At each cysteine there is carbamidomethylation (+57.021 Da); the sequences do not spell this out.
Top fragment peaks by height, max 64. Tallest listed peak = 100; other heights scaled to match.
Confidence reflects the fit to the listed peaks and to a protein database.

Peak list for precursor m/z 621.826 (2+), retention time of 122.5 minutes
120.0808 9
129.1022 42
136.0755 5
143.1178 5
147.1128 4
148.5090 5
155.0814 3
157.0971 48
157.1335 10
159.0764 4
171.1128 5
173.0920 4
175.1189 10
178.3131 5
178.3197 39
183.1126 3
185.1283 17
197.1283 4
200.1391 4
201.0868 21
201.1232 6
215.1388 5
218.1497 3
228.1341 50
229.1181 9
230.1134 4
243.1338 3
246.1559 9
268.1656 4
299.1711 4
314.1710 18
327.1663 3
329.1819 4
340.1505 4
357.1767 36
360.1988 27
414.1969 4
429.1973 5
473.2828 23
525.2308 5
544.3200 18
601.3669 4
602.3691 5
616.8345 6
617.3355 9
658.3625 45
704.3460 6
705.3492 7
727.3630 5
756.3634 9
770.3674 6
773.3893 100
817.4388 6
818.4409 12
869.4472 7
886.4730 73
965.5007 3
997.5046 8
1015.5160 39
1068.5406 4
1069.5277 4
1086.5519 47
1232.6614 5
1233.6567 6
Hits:
#1 (carb)-LAELDNAINAR, highly likely
Formula: C51H87N17O19; Intensity explained: 78%; Residues whose order the peaks leave open: none
Peak annotations: y7 (773.3893) | y8 (886.4730) | b2 (228.1341) | b1 (157.0971) | y10 (1086.5519) | y6 (658.3625) | a1 (129.1022) | y9 (1015.5160) | b3 (357.1767) | y3 (360.1988) | y4 (473.2828) | internal AE (201.0868) | internal AEL (314.1710) | y5 (544.3200) | internal AI (185.1283) | internal AI-CO (157.1335) | y1 (175.1189) | y7-NH3 (756.3634) | internal LD (229.1181) | y2 (246.1559) | y8-NH3 (869.4472) | internal LD-CO (201.1232) | b7 (770.3674) | internal EL-CO (215.1388) | internal AELD (429.1973) | y10-NH3 (1069.5277) | internal AE-CO (173.0920) | a3 (329.1819) | b10 (1068.5406) | internal LDNA (414.1969) | internal NAI (299.1711) | a2 (200.1391) | internal EL (243.1338)

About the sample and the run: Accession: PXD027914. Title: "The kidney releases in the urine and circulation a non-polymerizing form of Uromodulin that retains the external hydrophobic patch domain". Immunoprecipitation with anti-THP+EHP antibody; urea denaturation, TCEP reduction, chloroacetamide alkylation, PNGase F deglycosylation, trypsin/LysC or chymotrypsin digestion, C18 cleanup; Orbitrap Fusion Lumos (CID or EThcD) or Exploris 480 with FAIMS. Recorded for this sample: organism: Homo sapiens; method: Orbitrap Fusion Lumos, trypsin digest, EThcD. The sample was digested using trypsin. Method used for fragmentation: HCD.